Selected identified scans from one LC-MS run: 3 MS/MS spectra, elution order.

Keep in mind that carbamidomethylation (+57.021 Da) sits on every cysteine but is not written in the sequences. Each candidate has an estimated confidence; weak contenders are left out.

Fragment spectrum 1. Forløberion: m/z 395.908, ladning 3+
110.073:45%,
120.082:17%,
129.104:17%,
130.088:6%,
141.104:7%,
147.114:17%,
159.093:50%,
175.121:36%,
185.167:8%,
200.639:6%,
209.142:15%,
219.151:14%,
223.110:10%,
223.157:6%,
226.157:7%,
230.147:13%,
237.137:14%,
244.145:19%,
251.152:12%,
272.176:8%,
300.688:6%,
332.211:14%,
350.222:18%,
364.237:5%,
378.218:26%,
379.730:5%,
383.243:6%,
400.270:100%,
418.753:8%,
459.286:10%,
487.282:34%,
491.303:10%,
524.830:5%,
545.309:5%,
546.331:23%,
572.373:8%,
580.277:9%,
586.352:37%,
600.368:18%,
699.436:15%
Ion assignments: 110.073 imm. H; 159.093 imm. W; 175.121 y(1); 200.639 y(3)^2; 209.142 a(2); 223.157 LH-CO internal; 226.157 PK internal; 237.137 b(2); 244.145 b(4)^2; 251.152 LH internal; 300.688 b(5)^2; 332.211 b(3)-H2O; 350.222 b(3); 364.237 LHL internal; 383.243 y(3)-NH3; 400.270 y(3); 418.753 y(6)^2; 459.286 a(4); 487.282 b(4); 524.830 y(8)^2; 572.373 a(5); 586.352 y(4); 600.368 b(5); 699.436 y(5)
Candidate: HVLHLWPKR
Estimated confidence: 0.99
Modified residues: none | Backbone bonds with an ion: 7 of 8 | Neutral mass: 1184.702 Da

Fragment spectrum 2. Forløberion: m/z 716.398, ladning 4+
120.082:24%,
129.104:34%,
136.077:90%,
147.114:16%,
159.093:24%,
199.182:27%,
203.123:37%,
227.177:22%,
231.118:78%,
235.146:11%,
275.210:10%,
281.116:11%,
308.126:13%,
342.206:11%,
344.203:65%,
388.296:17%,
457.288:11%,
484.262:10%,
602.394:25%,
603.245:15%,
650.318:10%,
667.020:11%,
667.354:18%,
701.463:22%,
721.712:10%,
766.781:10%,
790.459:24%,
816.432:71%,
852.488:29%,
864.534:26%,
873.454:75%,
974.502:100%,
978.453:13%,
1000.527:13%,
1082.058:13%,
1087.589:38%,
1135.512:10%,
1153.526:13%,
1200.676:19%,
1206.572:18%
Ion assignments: 129.104 y(1)-H2O; 136.077 imm. Y; 147.114 y(1); 159.093 imm. W; 275.210 y(2); 308.126 b(3); 388.296 y(3); 602.394 y(5); 667.020 b(18)^3; 667.354 b(18)^3 isotope; 701.463 y(6); 766.781 y(20)^3; 790.459 y(21)^3; 852.488 y(22)^3; 864.534 y(7)
Candidate: SGYWASHLAGRKYHISALYVVDLKK
Estimated confidence: 0.90
Modified residues: none | Backbone bonds with an ion: 9 of 24 | Neutral mass: 2861.563 Da

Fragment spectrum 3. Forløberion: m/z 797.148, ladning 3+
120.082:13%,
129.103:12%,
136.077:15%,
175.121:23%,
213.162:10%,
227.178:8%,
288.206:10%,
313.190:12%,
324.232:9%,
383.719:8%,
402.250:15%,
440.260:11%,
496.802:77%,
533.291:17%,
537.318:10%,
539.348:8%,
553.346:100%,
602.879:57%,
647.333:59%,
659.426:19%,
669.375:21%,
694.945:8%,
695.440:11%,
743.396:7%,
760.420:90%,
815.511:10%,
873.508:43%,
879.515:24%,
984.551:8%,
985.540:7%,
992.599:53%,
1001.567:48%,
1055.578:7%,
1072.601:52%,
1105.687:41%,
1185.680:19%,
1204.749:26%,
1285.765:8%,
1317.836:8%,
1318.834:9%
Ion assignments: 175.121 y(1); 213.162 LV internal; 227.178 LL internal; 288.206 y(2); 313.190 LAQ internal; 324.232 PLL internal; 383.719 b(7)^2; 402.250 y(3); 440.260 b(8)^2; 496.802 b(9)^2; 533.291 y(4); 553.346 b(10)^2; 602.879 b(11)^2; 647.333 y(5); 659.426 b(12)^2; 669.375 b(6); 694.945 b(13)^2; 695.440 b(13)^2 isotope; 743.396 y(6)-NH3; 760.420 y(6); 815.511 b(15)^2; 873.508 y(7); 879.515 b(8); 992.599 b(9); 1001.567 y(8); 1055.578 y(9)-NH3; 1072.601 y(9); 1105.687 b(10); 1185.680 y(10); 1204.749 b(11); 1317.836 b(12); 1318.834 b(12) isotope
Candidate: EAQRLAPLLLVLAQLINMNLR
Estimated confidence: 0.99
Modified residues: none | Backbone bonds with an ion: 15 of 20 | Neutral mass: 2388.422 Da

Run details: Taxonomy: Homo sapiens. The sample was digested using trypsin. The fragmentation method was HCD.